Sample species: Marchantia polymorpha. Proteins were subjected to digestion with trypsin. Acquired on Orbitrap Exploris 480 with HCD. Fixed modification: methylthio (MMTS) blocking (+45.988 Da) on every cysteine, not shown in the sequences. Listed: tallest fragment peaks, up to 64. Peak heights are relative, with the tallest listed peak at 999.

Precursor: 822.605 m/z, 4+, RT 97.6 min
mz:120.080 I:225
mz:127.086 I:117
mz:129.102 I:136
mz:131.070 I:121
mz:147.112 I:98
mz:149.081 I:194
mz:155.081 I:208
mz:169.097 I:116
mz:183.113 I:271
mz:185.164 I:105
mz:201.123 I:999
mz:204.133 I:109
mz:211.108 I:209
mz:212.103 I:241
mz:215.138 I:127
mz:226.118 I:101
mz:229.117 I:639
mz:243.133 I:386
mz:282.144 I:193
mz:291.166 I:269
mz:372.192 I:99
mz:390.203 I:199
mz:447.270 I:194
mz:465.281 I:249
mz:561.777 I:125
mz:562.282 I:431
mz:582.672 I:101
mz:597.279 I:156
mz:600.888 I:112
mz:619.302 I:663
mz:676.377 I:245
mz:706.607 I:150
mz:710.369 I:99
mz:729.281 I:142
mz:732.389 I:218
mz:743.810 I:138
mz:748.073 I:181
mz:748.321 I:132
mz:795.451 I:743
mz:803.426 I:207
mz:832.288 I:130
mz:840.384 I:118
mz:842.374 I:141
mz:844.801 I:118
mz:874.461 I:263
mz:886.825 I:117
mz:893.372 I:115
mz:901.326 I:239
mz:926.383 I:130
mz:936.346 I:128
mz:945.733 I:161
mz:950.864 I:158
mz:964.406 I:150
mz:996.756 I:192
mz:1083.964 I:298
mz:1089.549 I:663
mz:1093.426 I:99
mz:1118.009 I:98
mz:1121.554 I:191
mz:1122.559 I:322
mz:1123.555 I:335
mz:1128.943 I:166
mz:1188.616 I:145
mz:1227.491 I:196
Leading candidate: EVAPGGPQVCHPGDEMYCHVSQAALGPSSSGK
Match confidence: 90%
Intensity explained: 48% | Neutral mass: 3286.391 Da | Specificity: one end was not made by the enzyme | Order taken from the database: E1-V2, P7-H11, P12-H19, S21-Q22, P27-S29
Identified fragments:
mz:120.080 I:225 ion:?
mz:127.086 I:117 ion:int PG-CO
mz:129.102 I:136 ion:y1-H2O
mz:131.070 I:121 ion:?
mz:147.112 I:98 ion:y1
mz:149.081 I:194 ion:?
mz:155.081 I:208 ion:int PG
mz:169.097 I:116 ion:int AP
mz:183.113 I:271 ion:?
mz:185.164 I:105 ion:?
mz:201.123 I:999 ion:a2
mz:204.133 I:109 ion:y2
mz:211.108 I:209 ion:b2-H2O
mz:212.103 I:241 ion:int PGG
mz:215.138 I:127 ion:?
mz:226.118 I:101 ion:int PQ
mz:229.117 I:639 ion:b2
mz:243.133 I:386 ion:?
mz:282.144 I:193 ion:b3-H2O
mz:291.166 I:269 ion:y3
mz:372.192 I:99 ion:?
mz:390.203 I:199 ion:?
mz:447.270 I:194 ion:?
mz:465.281 I:249 ion:?
mz:561.777 I:125 ion:?
mz:562.282 I:431 ion:y6
mz:582.672 I:101 ion:?
mz:597.279 I:156 ion:?
mz:600.888 I:112 ion:?
mz:619.302 I:663 ion:y7
mz:676.377 I:245 ion:?
mz:706.607 I:150 ion:?
mz:710.369 I:99 ion:?
mz:729.281 I:142 ion:?
mz:732.389 I:218 ion:y8
mz:743.810 I:138 ion:?
mz:748.073 I:181 ion:?
mz:748.321 I:132 ion:?
mz:795.451 I:743 ion:?
mz:803.426 I:207 ion:y9
mz:832.288 I:130 ion:?
mz:840.384 I:118 ion:?
mz:842.374 I:141 ion:?
mz:844.801 I:118 ion:?
mz:874.461 I:263 ion:y10
mz:886.825 I:117 ion:?
mz:893.372 I:115 ion:?
mz:901.326 I:239 ion:?
mz:926.383 I:130 ion:y26+++
mz:936.346 I:128 ion:?
mz:945.733 I:161 ion:?
mz:950.864 I:158 ion:?
mz:964.406 I:150 ion:y28+++
mz:996.756 I:192 ion:y29+++
mz:1083.964 I:298 ion:y21++
mz:1089.549 I:663 ion:y12
mz:1093.426 I:99 ion:?
mz:1118.009 I:98 ion:?
mz:1121.554 I:191 ion:?
mz:1122.559 I:322 ion:?
mz:1123.555 I:335 ion:?
mz:1128.943 I:166 ion:?
mz:1188.616 I:145 ion:y13
mz:1227.491 I:196 ion:?